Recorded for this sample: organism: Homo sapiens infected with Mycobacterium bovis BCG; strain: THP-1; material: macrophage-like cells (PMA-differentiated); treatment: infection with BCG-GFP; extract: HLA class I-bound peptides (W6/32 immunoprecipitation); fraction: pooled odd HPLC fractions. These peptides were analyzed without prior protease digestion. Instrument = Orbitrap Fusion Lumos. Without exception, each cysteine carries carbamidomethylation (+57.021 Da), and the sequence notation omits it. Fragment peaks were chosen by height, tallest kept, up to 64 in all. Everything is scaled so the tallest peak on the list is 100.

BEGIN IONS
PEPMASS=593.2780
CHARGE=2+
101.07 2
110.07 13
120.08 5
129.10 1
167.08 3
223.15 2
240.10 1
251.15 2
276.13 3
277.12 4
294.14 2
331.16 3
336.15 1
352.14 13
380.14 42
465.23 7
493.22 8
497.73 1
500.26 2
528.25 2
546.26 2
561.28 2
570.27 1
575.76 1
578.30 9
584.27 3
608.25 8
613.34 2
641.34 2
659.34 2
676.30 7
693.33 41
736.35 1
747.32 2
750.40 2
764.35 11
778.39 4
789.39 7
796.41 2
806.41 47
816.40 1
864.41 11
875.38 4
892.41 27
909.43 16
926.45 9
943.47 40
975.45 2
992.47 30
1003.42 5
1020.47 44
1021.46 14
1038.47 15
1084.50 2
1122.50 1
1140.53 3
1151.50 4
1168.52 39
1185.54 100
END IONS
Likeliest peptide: [Gln->pyro-Glu]-QMHLDRQQF (confidence 0.99)
Modified residues: cyclisation to pyroglutamate on the N-terminus; Calculated monoisotopic mass: 1184.5397 Da; Error: +1.5 ppm; Protein: Protein transport protein Sec24D (SEC24D, O94855); Observed mass: 1184.541 Da; Residues the ladder does not order: Q1-M2
Annotated peaks: 101.07 [Q immonium], 110.07 [H immonium], 120.08 [F immonium], 223.15 [internal HL-CO], 251.15 [internal HL], 276.13 [y2-H2O], 277.12 [y2-NH3], 294.14 [y2], 352.14 [a3], 380.14 [b3], 465.23 [a4], 493.22 [b4], 528.25 [internal DRQQ], 561.28 [y4-NH3], 578.30 [y4], 584.27 [precursor-H2O++], 608.25 [b5], 676.30 [y5-NH3], 693.33 [y5], 736.35 [a6], 747.32 [b6-NH3], 764.35 [b6], 789.39 [y6-NH3], 806.41 [y6], 864.41 [a7], 875.38 [b7-NH3], 892.41 [b7], 926.45 [y7-NH3], 943.47 [y7], 992.47 [a8], 1020.47 [b8], 1185.54 [precursor]